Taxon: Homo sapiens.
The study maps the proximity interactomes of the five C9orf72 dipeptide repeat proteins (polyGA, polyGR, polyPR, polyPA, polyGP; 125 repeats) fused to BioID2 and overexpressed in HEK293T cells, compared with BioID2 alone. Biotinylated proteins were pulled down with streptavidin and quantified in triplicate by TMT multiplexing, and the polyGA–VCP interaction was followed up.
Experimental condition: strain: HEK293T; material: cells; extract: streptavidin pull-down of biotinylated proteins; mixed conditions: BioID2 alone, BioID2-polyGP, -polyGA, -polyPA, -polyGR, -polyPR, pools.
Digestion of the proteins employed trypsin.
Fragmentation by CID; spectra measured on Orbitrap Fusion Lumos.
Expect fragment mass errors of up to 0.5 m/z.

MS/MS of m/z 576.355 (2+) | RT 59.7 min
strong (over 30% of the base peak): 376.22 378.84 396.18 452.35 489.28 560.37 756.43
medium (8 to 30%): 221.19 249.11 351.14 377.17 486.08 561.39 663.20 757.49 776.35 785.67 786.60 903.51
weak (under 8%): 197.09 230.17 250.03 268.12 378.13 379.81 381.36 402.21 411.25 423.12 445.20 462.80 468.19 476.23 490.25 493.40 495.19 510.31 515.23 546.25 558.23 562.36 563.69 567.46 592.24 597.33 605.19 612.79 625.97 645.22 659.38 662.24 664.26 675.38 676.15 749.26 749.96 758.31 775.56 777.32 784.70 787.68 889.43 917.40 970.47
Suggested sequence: TFFPVALK(tmt)
P(correct): 0.99
Other possibilities: n/a
Mods: a TMT 6/10/11-plex tag on K8
Calculated monoisotopic mass: 1150.6953 Da
Share of listed intensity explained: 73%
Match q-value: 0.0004
Organism: Homo sapiens
Peak annotations:
376.22 → y1
489.28 → y2
560.37 → y3
659.38 → y4
756.43 → y5
378.84 → y5++
903.51 → y6
452.35 → y6++
249.11 → b2
396.18 → b3
592.24 → b5
663.20 → b6
776.35 → b7
645.22 → b6-H2O
221.19 → a2
377.17 → y1 iso1
490.25 → y2 iso1
561.39 → y3 iso1
664.26 → b6 iso1
757.49 → y5 iso1
777.32 → b7 iso1